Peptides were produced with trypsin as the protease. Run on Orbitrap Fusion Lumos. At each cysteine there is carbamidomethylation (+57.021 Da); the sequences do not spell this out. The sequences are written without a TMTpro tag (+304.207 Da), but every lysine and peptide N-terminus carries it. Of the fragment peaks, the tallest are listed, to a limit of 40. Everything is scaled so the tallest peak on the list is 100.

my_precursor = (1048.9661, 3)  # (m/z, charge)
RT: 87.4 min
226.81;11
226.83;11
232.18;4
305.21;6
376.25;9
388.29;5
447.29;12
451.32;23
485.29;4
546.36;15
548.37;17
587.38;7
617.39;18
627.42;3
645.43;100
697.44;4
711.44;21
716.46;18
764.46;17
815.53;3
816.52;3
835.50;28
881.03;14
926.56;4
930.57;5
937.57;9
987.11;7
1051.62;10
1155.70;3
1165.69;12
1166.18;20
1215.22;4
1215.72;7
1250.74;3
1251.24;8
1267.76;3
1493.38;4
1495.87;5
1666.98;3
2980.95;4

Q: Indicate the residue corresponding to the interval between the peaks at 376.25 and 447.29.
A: Gap of 71.04 observed, consistent with residue mass 71.04 for alanine (A).

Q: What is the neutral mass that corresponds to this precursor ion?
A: 3143.876 Da; that is (m/z − 1.00728) times 3.

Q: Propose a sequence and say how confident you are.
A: AAVAFAPGKPLEIVEIDVAPPK (high)

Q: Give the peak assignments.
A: cleaved tag = 305.21, b1 = 376.25, b2 = 447.29, y1 = 451.32, b3 = 546.36, y2 = 548.37, internal-PGK = 587.38, b4 = 617.39, y3-H2O = 627.42, y3 = 645.43, b9^2 = 711.44, y4 = 716.46, b5 = 764.46, y5 = 815.53, b11^2 = 816.52, b6 = 835.50, b12^2 = 881.03, internal-PGKPLE = 926.56, y6 = 930.57, b13^2 = 937.57, b14^2 = 987.11, b15^2 = 1051.62, y16^2 = 1155.70, b17^2 = 1165.69, b17^2 13C = 1166.18, b18^2 = 1215.22, b18^2 13C = 1215.72, b19^2 = 1250.74, b19^2 13C = 1251.24, y11-H2O = 1495.87